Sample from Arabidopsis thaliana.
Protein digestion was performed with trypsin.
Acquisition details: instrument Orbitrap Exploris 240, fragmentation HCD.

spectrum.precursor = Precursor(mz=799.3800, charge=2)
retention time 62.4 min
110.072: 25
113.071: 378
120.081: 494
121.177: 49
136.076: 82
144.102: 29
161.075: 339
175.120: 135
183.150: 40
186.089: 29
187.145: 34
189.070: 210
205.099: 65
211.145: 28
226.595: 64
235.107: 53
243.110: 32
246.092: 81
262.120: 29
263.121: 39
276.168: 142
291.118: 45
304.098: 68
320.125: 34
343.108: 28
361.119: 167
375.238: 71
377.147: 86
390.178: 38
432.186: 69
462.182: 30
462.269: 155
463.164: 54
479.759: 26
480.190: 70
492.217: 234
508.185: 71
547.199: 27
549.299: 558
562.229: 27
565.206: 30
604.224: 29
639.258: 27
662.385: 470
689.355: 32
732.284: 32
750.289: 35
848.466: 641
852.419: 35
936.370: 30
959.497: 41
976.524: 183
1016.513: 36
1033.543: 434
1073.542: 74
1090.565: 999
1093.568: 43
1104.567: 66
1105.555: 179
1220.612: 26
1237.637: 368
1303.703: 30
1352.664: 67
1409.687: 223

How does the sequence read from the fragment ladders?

Neutral precursor mass: 1596.745 Da, from m/z 799.3800 at charge 2+.

y series, reading in from the C-terminus, initial value water plus a proton (19.018):
y1 175.120: +156.102 = R
y2 276.168: +101.048 = T
y3 375.238: +99.070 = V
y4 462.269: +87.031 = S
y5 549.299: +87.030 = S
y6 662.385: +113.086 = L/I
y7 848.466: +186.081 = W
y8 976.524: +128.058 = Q
y9 1033.543: +57.019 = G
y10 1090.565: +57.022 = G
y11 1237.637: +147.072 = F
y12 1352.664: +115.027 = D
y13 1409.687: +57.023 = G
MH+ minus the last y ion: 188.07 = a gap that could be G + M, or S + T

b-ion ladder, read starting at the N-terminus, from a single proton (1.007):
b2 189.070: +188.063 = a gap that could be G + M, or S + T
b3 246.092: +57.022 = G
b4 361.119: +115.027 = D
b5 508.185: +147.066 = F
b6 565.206: +57.021 = G
b8 750.289: +185.083 = a gap that could be A + N, or G + Q
b9 936.370: +186.081 = W

These steps get as far as <188.063>GDFGGQWLSSVTR, leaving the gaps open. I and L are not distinguished.

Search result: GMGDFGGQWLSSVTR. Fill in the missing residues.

- GM: calculated 188.062, observed 188.063
Total: 1596.735 Da calculated, 1596.745 Da from the precursor.

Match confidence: 99%
Matched peaks: 1090.57 y10; 848.47 y7; 549.30 y5; 120.08 immonium F; 662.39 y6; 1033.54 y9; 1237.64 y11; 161.08 a2; 1409.69 y13; 189.07 b2; 976.52 y8; 361.12 b4; 462.27 y4; 276.17 y2; 175.12 y1; 377.15 int. GDFG; 246.09 b3; 1073.54 y10-NH3; 375.24 y3; 508.19 b5; 480.19 a5; 304.10 int. MGD; 1352.66 y12; 205.10 int. FG; 959.50 y8-NH3; 390.18 int. FGGQ; 1016.51 y9-NH3; 750.29 b8; 320.13 int. GDF; 243.11 int. GGQ; 732.28 b8-H2O; 936.37 b9; 565.21 b6; 262.12 int. FGG; 186.09 int. GQ; 604.22 b7-H2O; 343.11 b4-H2O; 547.20 b6-H2O; 1220.61 y11-NH3; 479.76 y8-H2O(2+)